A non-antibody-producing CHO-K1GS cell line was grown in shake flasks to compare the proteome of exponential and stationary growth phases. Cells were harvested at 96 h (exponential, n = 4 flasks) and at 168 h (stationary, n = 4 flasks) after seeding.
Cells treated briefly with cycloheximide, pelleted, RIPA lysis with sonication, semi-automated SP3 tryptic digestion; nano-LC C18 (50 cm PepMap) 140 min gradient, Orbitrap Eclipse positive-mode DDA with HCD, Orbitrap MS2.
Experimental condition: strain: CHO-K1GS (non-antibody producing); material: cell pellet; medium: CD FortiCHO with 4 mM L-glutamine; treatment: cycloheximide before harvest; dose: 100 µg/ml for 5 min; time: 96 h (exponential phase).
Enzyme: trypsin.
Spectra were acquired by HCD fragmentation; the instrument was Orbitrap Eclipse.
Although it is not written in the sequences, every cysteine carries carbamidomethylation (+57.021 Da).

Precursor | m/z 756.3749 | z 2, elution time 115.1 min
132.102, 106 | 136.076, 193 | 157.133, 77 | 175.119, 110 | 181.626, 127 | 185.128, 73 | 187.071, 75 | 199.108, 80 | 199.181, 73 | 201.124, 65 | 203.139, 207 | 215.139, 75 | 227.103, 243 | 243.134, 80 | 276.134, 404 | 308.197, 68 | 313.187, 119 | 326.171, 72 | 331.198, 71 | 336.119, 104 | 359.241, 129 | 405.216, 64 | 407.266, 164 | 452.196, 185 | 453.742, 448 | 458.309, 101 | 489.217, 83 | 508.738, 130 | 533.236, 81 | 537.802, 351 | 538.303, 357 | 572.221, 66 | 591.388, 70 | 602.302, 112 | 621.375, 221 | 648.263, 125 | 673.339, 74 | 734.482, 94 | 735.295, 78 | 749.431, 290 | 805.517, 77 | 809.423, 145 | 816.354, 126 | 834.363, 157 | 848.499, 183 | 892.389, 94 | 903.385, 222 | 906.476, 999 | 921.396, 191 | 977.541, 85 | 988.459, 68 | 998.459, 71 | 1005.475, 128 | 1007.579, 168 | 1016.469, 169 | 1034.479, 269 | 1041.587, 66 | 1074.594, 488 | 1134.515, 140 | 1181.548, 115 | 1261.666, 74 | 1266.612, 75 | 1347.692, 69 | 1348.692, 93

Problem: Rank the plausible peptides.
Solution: DPYSGQSVSLFQAL 99%

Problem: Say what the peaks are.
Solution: y_1 = 132.102; y_2 = 203.139; y_3 = 331.198; b_6 = 648.263; b_7 = 735.295; b_8 = 834.363; b_9 = 921.396; b_10 = 1034.479; b_11 = 1181.548; y_2-H2O = 185.128; y_3-H2O = 313.187; b_8-H2O = 816.354; b_9-H2O = 903.385; b_10-H2O = 1016.469; int PYSGQ = 533.236; Y immonium = 136.076

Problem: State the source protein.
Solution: Plectin (PLEC, Q9JI55), residues 3033 to 3046; the same sequence is also encoded elsewhere (other genes: 2).

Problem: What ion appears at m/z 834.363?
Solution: m/z 834.363: b_8, the first 8 residues (DPYSGQSV), charge 1+.

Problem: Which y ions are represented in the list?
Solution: y1, y2 and y3.